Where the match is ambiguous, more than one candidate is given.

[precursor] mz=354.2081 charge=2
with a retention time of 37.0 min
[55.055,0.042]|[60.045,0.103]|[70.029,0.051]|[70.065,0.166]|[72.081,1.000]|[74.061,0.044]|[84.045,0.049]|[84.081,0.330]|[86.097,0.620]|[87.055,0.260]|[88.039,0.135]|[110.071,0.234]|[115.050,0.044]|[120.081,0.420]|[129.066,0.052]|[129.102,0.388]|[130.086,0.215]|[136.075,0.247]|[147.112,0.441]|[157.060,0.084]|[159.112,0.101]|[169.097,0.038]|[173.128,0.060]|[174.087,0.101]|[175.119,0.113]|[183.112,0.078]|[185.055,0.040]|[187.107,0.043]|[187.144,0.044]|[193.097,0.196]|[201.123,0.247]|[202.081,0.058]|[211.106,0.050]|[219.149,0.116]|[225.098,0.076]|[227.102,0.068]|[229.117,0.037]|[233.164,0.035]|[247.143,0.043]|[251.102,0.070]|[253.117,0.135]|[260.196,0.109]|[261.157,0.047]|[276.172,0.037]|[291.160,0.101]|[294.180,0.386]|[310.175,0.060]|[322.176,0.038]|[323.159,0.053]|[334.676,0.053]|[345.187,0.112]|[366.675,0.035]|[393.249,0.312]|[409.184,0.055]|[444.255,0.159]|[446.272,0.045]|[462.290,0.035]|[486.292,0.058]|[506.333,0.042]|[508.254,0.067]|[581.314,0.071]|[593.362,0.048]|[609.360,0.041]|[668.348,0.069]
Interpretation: SVIGGFK (confidence 0.75)
Observed mass: 706.402 Da
Ions assigned:
- a1, 60.045
- imm V, 72.081
- imm K-NH3, 84.081
- imm L/I, 86.097
- imm F, 120.081
- y1-H2O, 129.102
- y1-NH3, 130.086
- y1, 147.112
- a2, 159.112
- b2-H2O, 169.097
- b2, 187.107
- y5++, 261.157
- y2-H2O, 276.172
- y2, 294.180

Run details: The sample was sourced from Mytilus edulis. Experimental condition: material: digestive gland mitochondria; extract: phosphoprotein enrichment; treatment: normoxic control. Peptides were produced with trypsin as the protease. These spectra were measured on Q Exactive.